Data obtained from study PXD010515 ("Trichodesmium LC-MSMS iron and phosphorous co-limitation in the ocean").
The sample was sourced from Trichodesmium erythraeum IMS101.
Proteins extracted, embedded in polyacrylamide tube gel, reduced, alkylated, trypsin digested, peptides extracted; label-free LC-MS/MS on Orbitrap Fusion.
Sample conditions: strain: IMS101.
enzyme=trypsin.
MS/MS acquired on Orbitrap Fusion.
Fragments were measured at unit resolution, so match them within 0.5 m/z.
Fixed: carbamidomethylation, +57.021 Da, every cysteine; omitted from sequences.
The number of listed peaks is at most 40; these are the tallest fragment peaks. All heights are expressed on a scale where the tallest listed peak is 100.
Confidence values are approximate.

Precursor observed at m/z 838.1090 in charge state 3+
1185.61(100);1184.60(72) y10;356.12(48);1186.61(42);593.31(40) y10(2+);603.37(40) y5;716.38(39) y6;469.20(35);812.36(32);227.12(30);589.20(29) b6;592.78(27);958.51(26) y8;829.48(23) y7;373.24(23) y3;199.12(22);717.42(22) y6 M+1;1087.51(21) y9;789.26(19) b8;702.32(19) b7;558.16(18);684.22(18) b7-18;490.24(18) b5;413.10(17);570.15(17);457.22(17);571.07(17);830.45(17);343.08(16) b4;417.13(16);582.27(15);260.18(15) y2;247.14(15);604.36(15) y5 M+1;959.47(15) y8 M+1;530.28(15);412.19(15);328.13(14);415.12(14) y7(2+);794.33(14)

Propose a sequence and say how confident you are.
GDAVM[Oxidation]VLSVDDPLPEEILTEILK
Confidence: 0.99
Alternatives: none

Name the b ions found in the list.
b4, b5, b6, b7 and b8.

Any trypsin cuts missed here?
No missed sites.